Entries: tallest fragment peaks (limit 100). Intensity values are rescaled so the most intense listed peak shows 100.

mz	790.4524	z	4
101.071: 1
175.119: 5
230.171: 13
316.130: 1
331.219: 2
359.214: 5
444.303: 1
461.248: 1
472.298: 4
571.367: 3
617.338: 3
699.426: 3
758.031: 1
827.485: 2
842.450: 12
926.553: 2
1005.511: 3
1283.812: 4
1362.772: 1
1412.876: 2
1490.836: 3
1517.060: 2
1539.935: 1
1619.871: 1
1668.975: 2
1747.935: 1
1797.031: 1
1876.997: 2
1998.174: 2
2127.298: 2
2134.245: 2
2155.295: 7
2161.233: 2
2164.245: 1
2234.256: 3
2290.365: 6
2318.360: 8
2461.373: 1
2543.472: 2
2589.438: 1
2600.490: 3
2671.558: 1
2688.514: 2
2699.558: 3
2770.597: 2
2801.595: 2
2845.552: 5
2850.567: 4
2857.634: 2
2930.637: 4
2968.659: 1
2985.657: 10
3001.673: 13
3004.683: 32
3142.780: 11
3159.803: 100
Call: [TMT6plex]-EIVQQVK[TMT6plex]QQEQK[TMT6plex]YPQGVASQR
Posterior probability: 99%
Modified residues: a TMT 6/10/11-plex tag on the N-terminus, a TMT 6/10/11-plex tag on K7 and a TMT 6/10/11-plex tag on K12 | Theoretical neutral mass: 3157.7816 Da | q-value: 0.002 | Protein: Insulin-like growth factor 2 mRNA-binding protein 2 (IGF2BP2, Q9Y6M1) | Residues: 577-597 | Taxon: Homo sapiens | Observed mass: 3157.780 Da | Order not fixed by the main ion series: P14-Q15, G16-V17, A18-Q20
Ions assigned: tag ion (230.171), y8 (842.450), y1 (175.119), b1 (359.214), b7 (1283.812), b2 (472.298), b3 (571.367), b4 (699.426), y6 (617.338), y9 (1005.511), y11 (1490.836), b10 (1668.975), b5 (827.485), a1 (331.219), b6 (926.553), y4 (461.248), b9 (1539.935), Imm-Q (101.071), y12 (1619.871), y10 (1362.772), y13 (1747.935), a2 (444.303), b11 (1797.031)

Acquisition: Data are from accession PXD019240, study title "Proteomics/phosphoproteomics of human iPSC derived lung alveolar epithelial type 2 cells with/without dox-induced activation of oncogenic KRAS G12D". The biological material was derived from Homo sapiens. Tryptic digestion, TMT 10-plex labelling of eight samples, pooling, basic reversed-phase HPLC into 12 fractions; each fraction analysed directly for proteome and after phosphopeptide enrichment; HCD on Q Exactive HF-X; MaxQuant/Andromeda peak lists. Conditions of this sample: strain: iPSC line with NKX2-1 GFP and SFTPC tdTomato reporters; material: iPSC-derived alveolar epithelial type 2 cells; genotype: doxycycline-inducible KRAS G12D in AAVS1; extract: whole proteome; tmt mix: doxycycline vs vehicle. For digestion, trypsin was used. Instrument: Q Exactive HF-X. Fragments with a clear isotope pattern were recalculated as singly charged ions.